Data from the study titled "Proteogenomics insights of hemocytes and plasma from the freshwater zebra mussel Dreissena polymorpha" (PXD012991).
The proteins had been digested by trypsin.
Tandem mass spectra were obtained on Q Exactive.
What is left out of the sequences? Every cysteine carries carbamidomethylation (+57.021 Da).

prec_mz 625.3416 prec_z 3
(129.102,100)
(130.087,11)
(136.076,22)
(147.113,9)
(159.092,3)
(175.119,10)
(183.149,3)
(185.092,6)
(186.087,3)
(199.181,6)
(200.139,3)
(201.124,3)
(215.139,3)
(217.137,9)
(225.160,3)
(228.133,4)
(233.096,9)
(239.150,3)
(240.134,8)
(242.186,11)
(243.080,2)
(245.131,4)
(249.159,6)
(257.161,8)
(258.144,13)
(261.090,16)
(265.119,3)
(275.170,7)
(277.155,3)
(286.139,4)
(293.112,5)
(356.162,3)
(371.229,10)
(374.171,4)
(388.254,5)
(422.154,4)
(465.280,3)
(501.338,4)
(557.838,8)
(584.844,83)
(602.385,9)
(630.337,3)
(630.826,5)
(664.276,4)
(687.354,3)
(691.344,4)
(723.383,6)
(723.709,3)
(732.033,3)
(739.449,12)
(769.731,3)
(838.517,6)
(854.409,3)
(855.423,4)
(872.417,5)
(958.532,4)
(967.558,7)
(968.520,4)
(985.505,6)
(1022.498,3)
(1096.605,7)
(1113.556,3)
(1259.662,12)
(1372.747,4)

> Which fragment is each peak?
y1 +K at 147.113; y2 +Q at 275.170; y3 +I at 388.254; y4 +L at 501.338; y5 +T at 602.385; y6 +H at 739.449; y7 +V at 838.517; y8 +E at 967.558; y9 +E at 1096.605; y10 +Y at 1259.662; y10^2+ at 630.337; y11 +I at 1372.747; b2 +LK at 242.186; b3 +E at 371.229; y1-H2O at 129.102; y1-NH3 at 130.087; y2-H2O at 257.161; y2-NH3 at 258.144; b2-NH3 at 225.160; int EMI-H2O at 356.162; int EMI at 374.171; int YEE at 422.154; int HTLI at 465.280; immonium Y at 136.076

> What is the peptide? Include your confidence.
{"LKEMIYEEVHTLIQK": "99%"}

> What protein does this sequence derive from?
Mitogen-activated protein kinase (DPMN_007746, A0A9D4MWR7), residues 395 to 409.

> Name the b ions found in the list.
b2 and b3.